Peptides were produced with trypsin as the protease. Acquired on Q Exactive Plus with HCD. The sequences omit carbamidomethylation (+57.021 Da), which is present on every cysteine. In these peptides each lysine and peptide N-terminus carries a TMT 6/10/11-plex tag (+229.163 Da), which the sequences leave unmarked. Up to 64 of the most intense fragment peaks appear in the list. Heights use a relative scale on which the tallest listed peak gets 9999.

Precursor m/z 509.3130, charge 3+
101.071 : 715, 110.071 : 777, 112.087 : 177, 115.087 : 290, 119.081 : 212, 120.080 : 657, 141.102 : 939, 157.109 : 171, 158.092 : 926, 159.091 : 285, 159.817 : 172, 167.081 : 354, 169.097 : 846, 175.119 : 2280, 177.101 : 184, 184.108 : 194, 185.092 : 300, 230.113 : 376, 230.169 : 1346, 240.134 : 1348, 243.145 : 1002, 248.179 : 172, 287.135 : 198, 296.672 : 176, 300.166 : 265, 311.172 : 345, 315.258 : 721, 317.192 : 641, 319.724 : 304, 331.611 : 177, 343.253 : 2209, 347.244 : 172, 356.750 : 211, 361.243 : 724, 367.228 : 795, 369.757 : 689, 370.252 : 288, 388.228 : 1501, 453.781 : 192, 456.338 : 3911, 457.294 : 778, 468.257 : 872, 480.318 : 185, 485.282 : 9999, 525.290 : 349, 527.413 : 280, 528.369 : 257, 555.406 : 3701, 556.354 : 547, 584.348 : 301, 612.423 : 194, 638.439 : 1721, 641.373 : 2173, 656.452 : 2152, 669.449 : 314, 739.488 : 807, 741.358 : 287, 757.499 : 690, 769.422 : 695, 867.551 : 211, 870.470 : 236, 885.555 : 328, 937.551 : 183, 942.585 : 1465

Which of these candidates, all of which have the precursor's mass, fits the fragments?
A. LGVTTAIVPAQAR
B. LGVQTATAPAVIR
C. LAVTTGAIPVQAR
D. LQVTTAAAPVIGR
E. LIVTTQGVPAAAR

E, which is LIVTTQGVPAAAR. Series b and y, matched ions: 4 for A, 2 for B, 2 for C, 2 for D and 16 for E.

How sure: confident, 99%
Annotated peaks: 101.07 imm. Q | 112.09 imm. R-NH3 | 141.10 int PA-CO | 157.11 y(1)-H2O+ | 158.09 y(1)-NH3+ | 169.10 int PA | 175.12 y(1)+ | 230.11 int TQ | 230.17 intact tag | 240.13 int PAA | 243.15 y(5)++ | 287.14 int TQG | 300.17 y(3)-NH3+ | 311.17 int PAAA | 315.26 a(1)+ | 317.19 y(3)+ | 343.25 b(1)+ | 388.23 y(4)+ | 456.34 b(2)+ | 468.26 y(5)-NH3+ | 485.28 y(5)+ | 527.41 a(3)+ | 555.41 b(3)+ | 584.35 y(6)+ | 638.44 b(4)-H2O+ | 641.37 y(7)+ | 656.45 b(4)+ | 739.49 b(5)-H2O+ | 757.50 b(5)+ | 769.42 y(8)+ | 867.55 b(6)-H2O+ | 870.47 y(9)+ | 885.56 b(6)+ | 942.59 b(7)+
Likely also present: GIGVLITDHNVR (3+, m/z 508.30): 457.29 b(3)+ | 525.29 y(4)+ | 669.45 b(5)+ | 741.36 y(6)+